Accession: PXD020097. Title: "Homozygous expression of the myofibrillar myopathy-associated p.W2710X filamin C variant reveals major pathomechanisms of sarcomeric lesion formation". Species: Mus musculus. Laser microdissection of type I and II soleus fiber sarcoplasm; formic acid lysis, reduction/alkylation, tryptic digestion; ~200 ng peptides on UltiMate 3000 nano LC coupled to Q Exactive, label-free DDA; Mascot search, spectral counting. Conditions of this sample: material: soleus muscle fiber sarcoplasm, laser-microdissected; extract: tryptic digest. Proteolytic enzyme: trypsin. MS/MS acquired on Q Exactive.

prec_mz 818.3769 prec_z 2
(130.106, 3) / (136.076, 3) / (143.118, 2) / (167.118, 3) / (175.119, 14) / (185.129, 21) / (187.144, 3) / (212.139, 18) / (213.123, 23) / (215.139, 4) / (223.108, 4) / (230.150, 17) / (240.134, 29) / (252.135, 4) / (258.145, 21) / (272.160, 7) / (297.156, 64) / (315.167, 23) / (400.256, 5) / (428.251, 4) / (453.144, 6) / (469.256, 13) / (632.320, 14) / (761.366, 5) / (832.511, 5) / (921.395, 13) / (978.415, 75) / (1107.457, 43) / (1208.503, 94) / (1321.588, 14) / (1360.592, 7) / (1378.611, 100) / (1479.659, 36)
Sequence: [+57.0215]-VTGLTEGC[+57.0215]EYFFR
Assignment confidence: likely, 75%
Assigned peaks:
  175.119 y1
  469.256 y3
  632.320 y4
  761.366 y5
  921.395 y6
  978.415 y7
  1107.457 y8
  1208.503 y9
  1321.588 y10
  1378.611 y11
  1479.659 y12
  258.145 b2
  315.167 b3
  428.251 b4
  1360.592 y11-H2O
  240.134 b2-H2O
  297.156 b3-H2O
  230.150 a2
  400.256 a4
  187.144 internal-LT-CO
  215.139 internal-LT
  272.160 internal-TGL
  453.144 internal-C[+57.0215]EY
  136.076 imm Y